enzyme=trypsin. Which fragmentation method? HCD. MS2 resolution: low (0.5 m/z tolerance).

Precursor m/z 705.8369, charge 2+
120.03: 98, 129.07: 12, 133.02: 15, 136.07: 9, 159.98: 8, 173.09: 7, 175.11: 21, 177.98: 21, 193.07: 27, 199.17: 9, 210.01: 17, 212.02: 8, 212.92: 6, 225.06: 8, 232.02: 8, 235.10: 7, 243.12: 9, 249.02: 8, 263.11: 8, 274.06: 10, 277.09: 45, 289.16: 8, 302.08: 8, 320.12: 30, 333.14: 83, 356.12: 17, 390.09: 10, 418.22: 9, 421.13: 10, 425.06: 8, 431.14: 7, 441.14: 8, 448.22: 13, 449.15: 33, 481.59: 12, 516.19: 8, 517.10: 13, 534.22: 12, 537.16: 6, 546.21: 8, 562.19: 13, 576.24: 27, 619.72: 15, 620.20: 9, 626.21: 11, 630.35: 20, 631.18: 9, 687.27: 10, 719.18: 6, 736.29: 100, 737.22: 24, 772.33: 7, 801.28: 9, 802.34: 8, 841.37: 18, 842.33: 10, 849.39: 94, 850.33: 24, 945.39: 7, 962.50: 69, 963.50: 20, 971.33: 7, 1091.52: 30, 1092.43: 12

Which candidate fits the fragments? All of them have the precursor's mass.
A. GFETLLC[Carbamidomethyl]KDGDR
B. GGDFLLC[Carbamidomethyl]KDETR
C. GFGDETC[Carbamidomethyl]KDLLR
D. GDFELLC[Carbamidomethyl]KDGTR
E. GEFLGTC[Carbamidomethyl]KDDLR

Result: D, GDFELLC[Carbamidomethyl]KDGTR. Matched b and y ions per candidate: 1 for A, 1 for B, 4 for C, 16 for D and 2 for E.

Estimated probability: 99%
Identified fragments:
ion	m/z
y6	736.29
imm(F)	120.03
y7	849.39
y3	333.14
y8	962.50
b4	449.15
b3	320.12
y9	1091.52
y5	576.24
y7 iso1	850.33
y6 iso1	737.22
y1	175.11
y10^2	619.72
y4	448.22
b5	562.19
a5	534.22
y9 iso1	1092.43
a4	421.13
y9^2	546.21
b3-H2O	302.08
b2	173.09
y6-NH3	719.18
y9-H2O^2	537.16